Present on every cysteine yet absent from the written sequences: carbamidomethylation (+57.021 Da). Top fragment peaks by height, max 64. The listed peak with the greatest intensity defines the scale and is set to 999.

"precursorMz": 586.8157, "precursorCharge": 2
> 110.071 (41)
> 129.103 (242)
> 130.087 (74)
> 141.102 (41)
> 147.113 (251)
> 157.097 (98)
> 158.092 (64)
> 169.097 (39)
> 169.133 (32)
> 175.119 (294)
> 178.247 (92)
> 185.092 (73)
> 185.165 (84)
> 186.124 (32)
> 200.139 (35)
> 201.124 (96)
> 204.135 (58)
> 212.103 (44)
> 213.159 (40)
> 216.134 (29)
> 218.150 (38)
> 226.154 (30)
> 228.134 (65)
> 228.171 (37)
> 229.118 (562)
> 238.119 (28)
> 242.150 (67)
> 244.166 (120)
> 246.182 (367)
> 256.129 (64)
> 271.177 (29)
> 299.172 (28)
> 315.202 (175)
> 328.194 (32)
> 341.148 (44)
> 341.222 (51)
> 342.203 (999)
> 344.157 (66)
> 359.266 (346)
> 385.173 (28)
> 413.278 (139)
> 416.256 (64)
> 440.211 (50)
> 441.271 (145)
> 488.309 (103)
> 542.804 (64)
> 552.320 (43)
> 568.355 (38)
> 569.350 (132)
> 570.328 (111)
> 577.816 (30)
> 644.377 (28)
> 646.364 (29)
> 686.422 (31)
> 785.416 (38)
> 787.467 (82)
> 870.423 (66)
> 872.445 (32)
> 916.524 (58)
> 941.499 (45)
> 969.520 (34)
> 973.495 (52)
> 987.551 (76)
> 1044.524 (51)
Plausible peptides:
  KAAEEAGVEIR | 90%
Molecular formula: C49H85N15O18
Calculated monoisotopic mass: 1171.6197 Da
Error: -2.4 ppm
Matched intensity: 10%
Bond coverage: 5 of 10
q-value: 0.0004
Observed mass: 1171.617 Da
Assigned peaks: 158.092 y1-NH3; 175.119 y1; 200.139 b2; 256.129 b5-H2O++; 271.177 b3; 577.816 precursor-H2O++; 644.377 y6; 973.495 y9; 1044.524 y10

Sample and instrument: The sample comes from Moorella thermoacetica ATCC 39073. Conditions of this sample: strain: ATCC 39073. The proteins had been digested by trypsin. MS/MS on Orbitrap Fusion Lumos, fragmentation by HCD.